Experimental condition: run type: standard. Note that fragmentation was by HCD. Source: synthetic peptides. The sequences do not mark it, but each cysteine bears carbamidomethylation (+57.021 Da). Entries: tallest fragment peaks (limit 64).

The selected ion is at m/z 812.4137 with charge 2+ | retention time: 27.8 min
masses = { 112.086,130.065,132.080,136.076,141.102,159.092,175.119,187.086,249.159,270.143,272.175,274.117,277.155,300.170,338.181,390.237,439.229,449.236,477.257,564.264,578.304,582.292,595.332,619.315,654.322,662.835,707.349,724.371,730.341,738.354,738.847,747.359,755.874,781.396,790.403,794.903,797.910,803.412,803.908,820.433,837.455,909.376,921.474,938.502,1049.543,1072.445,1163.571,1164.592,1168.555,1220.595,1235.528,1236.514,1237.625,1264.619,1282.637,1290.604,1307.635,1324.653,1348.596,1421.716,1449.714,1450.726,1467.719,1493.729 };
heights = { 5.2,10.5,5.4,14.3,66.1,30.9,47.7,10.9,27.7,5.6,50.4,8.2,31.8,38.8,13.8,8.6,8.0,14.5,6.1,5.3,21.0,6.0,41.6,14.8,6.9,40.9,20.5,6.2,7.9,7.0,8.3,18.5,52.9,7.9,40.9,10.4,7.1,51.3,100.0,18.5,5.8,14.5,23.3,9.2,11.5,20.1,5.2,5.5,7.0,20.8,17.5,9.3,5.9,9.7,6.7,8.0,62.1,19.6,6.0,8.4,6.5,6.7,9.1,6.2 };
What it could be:
  IWSGNQTLETRYR (0.99)
Modified residues: none
Precursor mass error: -2.3 ppm
Neutral mass: 1622.813 Da
Explained peaks:
y1: 175.119
y2: 338.181
y4: 595.332
y5: 724.371
y6: 837.455
y7: 938.502
y10: 1237.625
y10 2+: 619.315
y11: 1324.653
y11 2+: 662.835
y12 2+: 755.874
b2: 300.170
b12: 1449.714
y3-NH3: 477.257
y4-NH3: 578.304
y5-NH3: 707.349
y6-NH3: 820.433
y7-NH3: 921.474
y8-NH3: 1049.543
y9-NH3: 1163.571
y9-NH3 2+: 582.292
y10-NH3: 1220.595
y11-NH3: 1307.635
y11-NH3 2+: 654.322
y12-NH3: 1493.729
y12-NH3 2+: 747.359
a2: 272.175
a12: 1421.716
p-H2O 2+: 803.412
p-NH3 2+: 803.908
internal WS: 274.117
immonium R-NH3: 112.086
immonium Y: 136.076
immonium W: 159.092
b12 13C: 1450.726